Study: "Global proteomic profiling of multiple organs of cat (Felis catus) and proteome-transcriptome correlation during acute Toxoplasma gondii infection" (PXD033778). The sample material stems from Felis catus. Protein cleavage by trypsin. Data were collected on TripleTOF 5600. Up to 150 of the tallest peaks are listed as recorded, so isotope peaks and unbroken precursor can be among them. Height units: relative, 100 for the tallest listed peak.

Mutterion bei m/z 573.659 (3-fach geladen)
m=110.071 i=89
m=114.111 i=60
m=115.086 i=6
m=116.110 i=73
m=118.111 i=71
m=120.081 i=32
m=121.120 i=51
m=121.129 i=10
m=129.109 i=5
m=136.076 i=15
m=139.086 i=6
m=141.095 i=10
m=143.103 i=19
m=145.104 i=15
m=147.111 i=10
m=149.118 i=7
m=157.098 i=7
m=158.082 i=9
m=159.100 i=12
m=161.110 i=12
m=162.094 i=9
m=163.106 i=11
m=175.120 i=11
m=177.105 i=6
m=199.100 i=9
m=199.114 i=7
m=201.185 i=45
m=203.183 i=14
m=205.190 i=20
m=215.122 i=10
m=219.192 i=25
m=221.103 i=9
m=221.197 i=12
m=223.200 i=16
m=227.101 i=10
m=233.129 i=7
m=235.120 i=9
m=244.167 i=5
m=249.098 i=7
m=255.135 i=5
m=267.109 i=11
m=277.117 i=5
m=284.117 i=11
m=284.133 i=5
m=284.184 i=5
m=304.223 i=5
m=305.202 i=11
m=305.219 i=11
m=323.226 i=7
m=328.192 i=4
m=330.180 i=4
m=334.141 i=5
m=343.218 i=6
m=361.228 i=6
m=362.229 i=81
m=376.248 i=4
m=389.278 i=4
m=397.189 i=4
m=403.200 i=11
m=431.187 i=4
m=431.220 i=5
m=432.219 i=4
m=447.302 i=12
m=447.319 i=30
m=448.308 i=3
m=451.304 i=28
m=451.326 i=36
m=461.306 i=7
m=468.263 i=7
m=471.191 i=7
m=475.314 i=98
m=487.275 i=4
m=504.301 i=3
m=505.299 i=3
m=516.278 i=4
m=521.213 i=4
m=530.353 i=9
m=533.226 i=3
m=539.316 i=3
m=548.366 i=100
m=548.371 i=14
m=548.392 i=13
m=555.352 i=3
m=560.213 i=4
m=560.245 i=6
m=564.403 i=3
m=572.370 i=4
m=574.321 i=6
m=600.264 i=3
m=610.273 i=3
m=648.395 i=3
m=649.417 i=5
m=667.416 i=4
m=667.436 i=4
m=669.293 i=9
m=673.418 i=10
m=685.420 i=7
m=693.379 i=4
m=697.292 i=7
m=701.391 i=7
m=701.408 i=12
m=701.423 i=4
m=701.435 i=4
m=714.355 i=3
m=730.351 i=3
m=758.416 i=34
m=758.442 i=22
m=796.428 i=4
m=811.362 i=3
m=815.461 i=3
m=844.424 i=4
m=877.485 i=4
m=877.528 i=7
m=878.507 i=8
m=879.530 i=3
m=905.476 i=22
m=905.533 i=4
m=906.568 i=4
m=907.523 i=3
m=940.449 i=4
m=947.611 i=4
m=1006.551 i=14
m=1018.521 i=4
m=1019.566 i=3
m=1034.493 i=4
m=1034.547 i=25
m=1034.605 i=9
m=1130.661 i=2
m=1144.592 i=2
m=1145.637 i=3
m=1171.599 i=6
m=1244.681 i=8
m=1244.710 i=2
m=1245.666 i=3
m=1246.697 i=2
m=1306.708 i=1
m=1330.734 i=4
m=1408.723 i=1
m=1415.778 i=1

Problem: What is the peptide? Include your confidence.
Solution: [iTRAQ8plex]-GLPEGFEHPK[iTRAQ8plex] 99%

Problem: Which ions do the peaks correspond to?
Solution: {"475.314": "b2", "110.071": "imm(H)", "362.229": "b1", "116.110": "tag reporter", "118.111": "tag reporter", "114.111": "tag reporter", "121.120": "tag reporter", "451.326": "y1", "447.319": "a2", "1034.547": "b7", "758.442": "b5", "548.371": "y2", "1006.551": "a7", "701.408": "b4", "673.418": "a4", "1244.681": "y8", "697.292": "internal-PEGFEH", "685.420": "y3", "343.218": "y3 2+", "1171.599": "b8", "334.141": "internal-EGF", "667.416": "y3-H2O"}

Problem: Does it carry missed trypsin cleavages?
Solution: No, none.

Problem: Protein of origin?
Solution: FAD/NAD(P)-binding domain-containing protein (CBLIF, A0ABI7X8H4), residues 233 to 242.

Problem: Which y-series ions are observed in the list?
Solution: y1, y2, y3 and y8.